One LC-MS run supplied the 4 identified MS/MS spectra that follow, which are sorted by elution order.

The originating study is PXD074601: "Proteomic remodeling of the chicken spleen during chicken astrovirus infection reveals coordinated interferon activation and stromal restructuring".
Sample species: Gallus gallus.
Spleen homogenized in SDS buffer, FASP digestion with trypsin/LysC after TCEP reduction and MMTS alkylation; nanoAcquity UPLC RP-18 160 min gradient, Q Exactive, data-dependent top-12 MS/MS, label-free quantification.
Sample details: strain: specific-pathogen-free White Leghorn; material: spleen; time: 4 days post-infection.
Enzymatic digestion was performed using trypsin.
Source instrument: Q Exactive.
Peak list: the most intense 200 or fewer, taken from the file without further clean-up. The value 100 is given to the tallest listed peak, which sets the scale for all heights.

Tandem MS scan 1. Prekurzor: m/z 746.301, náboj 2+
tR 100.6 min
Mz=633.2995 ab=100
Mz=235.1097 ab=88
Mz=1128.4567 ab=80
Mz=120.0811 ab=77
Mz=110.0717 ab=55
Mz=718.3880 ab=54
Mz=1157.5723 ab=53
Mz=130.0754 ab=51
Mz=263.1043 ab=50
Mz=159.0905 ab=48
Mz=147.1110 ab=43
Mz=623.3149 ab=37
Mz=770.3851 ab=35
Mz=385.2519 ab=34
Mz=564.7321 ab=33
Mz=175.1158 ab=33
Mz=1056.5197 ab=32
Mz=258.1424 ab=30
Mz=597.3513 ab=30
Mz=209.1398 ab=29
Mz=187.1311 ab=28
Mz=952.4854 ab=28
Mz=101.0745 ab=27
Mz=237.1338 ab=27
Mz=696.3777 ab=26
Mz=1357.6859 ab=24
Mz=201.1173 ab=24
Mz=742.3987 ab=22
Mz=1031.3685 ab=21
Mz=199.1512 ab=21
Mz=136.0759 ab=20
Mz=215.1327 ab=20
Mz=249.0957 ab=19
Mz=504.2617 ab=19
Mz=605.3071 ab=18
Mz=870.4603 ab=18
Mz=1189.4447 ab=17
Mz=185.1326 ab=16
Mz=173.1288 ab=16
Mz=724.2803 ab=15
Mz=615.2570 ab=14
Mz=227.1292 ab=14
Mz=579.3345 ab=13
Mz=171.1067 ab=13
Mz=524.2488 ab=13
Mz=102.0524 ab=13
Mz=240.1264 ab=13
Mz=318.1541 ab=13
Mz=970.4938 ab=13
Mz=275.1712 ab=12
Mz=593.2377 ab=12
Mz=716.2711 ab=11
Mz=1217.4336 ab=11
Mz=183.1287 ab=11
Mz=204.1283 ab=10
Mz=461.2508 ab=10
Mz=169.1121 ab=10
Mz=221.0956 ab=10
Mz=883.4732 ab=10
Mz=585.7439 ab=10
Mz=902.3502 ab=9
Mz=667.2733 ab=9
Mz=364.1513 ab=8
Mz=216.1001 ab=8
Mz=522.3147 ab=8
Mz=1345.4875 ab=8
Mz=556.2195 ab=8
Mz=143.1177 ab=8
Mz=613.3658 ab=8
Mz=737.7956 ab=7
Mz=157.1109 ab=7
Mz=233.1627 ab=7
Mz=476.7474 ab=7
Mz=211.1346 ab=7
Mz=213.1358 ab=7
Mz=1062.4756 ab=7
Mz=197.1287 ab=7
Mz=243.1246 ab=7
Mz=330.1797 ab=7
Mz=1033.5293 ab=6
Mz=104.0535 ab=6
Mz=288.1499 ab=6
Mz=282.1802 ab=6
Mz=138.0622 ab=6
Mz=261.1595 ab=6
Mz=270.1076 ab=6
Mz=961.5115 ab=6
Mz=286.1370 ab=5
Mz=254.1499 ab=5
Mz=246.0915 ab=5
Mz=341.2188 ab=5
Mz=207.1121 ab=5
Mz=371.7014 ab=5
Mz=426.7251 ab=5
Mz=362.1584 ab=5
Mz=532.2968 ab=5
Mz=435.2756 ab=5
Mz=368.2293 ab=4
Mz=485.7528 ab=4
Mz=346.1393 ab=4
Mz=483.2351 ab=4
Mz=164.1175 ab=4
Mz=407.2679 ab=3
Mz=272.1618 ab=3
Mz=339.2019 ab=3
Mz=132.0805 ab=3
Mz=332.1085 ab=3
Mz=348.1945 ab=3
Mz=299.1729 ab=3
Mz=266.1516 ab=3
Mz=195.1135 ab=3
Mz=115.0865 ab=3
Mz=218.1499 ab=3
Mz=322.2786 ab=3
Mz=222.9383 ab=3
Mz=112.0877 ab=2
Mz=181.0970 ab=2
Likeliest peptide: DFTPEC[Methylthio]QAAWQK and a sodium ion in place of a proton (+21.982 Da), position not fixed by the fragments (0.90)
Annotation: 120.0811 is Imm-F | 147.1110 is y1 | 159.0905 is Imm-W | 235.1097 is a2 | 258.1424 is y2-NH3 | 263.1043 is b2 | 275.1712 is y2 | 346.1393 is b3-H2O | 364.1513 is b3 | 461.2508 is y3 | 532.2968 is y4 | 556.2195 is y9-NH3++ | 564.7321 is y9++ | 615.2570 is y10++ | 737.7956 is prec-NH3++ | 1031.3685 is b9 | 1128.4567 is y9 | 1189.4447 is a10 | 1217.4336 is b10 | 1345.4875 is b11

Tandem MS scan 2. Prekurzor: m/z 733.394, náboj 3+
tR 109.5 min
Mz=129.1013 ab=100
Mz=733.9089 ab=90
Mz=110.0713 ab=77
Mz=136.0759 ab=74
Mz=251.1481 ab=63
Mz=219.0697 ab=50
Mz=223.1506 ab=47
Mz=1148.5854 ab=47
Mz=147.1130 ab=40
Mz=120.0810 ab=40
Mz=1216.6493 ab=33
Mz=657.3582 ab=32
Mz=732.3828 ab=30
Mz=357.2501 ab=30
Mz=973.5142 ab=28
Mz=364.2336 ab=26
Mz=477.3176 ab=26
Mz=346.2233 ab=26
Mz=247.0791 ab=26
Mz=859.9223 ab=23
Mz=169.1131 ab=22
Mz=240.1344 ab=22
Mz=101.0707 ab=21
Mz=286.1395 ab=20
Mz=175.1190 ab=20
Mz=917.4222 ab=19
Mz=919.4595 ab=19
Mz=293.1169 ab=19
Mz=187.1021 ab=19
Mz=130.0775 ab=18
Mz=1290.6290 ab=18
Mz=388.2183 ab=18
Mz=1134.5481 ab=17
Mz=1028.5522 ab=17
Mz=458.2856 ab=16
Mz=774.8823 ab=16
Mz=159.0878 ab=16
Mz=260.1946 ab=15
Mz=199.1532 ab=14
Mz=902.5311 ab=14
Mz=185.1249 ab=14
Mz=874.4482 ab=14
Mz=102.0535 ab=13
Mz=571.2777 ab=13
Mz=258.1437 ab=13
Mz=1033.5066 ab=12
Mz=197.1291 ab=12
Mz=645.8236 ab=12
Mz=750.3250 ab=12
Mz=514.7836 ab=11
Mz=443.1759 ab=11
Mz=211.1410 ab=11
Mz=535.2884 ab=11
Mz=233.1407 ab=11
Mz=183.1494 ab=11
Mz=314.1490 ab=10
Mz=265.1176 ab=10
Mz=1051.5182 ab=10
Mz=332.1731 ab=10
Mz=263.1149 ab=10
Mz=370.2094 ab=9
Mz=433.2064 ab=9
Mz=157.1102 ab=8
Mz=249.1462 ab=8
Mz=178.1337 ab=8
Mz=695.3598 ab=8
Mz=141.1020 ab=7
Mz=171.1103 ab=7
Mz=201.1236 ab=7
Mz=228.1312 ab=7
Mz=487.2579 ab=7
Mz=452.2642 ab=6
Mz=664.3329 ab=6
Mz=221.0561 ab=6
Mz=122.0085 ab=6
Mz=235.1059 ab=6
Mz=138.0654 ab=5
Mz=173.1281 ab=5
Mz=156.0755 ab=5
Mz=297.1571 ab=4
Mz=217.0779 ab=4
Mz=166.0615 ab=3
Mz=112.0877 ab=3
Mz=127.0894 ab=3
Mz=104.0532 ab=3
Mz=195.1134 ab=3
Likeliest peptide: HLLLPSEEKPC[Methylthio]PAYITPLK with an M+3 precursor (0.99)
Annotation: 102.0535 is Imm-E | 110.0713 is Imm-H | 129.1013 is y1-H2O | 136.0759 is Imm-Y | 147.1130 is y1 | 223.1506 is a2 | 233.1407 is b2-H2O | 251.1481 is b2 | 260.1946 is y2 | 346.2233 is b3-H2O | 357.2501 is y3 | 364.2336 is b3 | 443.1759 is PSEE internal | 477.3176 is b4 | 859.9223 is y15++ | 902.5311 is y8 | 1033.5066 is y9-H2O | 1051.5182 is y9 | 1148.5854 is y10

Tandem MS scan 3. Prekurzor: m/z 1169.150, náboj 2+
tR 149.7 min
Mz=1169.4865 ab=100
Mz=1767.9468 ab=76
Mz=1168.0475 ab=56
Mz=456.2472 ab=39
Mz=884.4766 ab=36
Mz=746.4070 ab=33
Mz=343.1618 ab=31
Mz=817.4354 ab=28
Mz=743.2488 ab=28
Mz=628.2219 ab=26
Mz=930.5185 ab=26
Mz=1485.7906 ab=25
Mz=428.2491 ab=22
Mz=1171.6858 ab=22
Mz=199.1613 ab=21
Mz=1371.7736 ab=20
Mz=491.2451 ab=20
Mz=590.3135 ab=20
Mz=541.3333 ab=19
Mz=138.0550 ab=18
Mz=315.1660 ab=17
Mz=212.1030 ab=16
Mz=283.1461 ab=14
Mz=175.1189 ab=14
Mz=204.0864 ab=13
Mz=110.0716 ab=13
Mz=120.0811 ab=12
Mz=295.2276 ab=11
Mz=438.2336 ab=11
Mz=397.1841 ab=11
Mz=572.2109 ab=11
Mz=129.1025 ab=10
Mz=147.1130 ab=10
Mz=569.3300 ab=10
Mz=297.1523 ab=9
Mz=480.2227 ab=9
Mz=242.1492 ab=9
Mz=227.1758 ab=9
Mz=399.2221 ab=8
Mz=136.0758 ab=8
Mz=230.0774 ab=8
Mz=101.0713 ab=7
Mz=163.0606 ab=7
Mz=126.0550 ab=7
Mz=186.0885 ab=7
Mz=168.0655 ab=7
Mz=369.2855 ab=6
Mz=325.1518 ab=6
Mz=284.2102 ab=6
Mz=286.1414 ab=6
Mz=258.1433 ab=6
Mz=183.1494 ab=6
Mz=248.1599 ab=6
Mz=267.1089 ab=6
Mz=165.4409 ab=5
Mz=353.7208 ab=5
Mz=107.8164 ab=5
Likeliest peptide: IIGDGLPNANTVQLLAGVVDQTK with an M+1 precursor (0.99)
Annotation: 101.0713 is Imm-Q | 129.1025 is y1-H2O | 147.1130 is y1 | 186.0885 is NA internal | 212.1030 is PN internal | 227.1758 is b2 | 230.0774 is GDG internal | 242.1492 is QL internal | 248.1599 is y2 | 286.1414 is IGD internal | 315.1660 is NTV internal | 343.1618 is VDQ internal | 397.1841 is PNAN internal | 399.2221 is b4 | 428.2491 is a5 | 438.2336 is b5-H2O | 456.2472 is b5 | 491.2451 is y4 | 541.3333 is a6 | 569.3300 is b6 | 590.3135 is y5 | 746.4070 is y7 | 817.4354 is y8 | 884.4766 is y17++ | 930.5185 is y9 | 1171.6858 is y11 | 1371.7736 is y13 | 1767.9468 is y17

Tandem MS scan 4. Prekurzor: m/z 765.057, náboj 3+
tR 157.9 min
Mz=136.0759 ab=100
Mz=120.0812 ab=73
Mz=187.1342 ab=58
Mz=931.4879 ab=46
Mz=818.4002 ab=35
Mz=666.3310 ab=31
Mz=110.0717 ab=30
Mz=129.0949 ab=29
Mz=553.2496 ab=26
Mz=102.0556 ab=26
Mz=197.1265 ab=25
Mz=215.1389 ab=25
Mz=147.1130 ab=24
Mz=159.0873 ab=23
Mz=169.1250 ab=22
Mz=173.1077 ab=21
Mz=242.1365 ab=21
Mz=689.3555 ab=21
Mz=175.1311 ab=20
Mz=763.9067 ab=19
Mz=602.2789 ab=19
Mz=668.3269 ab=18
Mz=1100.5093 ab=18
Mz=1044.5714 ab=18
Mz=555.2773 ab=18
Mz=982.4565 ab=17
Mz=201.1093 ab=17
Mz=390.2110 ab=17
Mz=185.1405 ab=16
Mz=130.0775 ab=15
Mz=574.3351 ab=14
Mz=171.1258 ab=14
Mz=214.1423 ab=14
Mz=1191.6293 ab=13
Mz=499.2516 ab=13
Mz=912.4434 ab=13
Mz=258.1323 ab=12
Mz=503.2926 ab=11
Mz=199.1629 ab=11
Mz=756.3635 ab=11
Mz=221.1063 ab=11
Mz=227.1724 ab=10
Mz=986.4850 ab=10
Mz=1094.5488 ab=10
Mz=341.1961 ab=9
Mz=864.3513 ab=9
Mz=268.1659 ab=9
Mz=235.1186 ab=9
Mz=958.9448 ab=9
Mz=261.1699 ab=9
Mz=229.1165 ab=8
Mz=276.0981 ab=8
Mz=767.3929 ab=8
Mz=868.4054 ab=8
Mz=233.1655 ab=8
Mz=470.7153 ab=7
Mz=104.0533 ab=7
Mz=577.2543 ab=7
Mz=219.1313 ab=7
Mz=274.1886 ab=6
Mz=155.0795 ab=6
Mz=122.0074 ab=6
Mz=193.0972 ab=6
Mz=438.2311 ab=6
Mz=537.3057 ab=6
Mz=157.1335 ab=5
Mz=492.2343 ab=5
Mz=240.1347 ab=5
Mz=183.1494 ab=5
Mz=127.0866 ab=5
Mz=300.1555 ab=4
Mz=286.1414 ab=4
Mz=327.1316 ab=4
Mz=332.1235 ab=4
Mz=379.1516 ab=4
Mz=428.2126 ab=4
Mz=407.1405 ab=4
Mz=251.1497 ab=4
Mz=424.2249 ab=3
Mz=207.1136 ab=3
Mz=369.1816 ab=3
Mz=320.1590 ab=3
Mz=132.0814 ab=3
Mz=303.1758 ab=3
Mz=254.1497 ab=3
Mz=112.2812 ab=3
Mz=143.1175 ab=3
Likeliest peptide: MGQEGVPSTAAAFILEDALSQR with an M+2 precursor (0.90)
Annotation: 102.0556 is Imm-E | 104.0533 is Imm-M | 120.0812 is Imm-F | 254.1497 is GVP internal | 286.1414 is EGV internal | 300.1555 is DAL internal | 303.1758 is y2 | 390.2110 is y3 | 428.2126 is PSTAA internal | 499.2516 is PSTAAA internal | 503.2926 is y4 | 574.3351 is y5 | 689.3555 is y6 | 818.4002 is y7 | 931.4879 is y8 | 1044.5714 is y9 | 1100.5093 is b12 | 1191.6293 is y10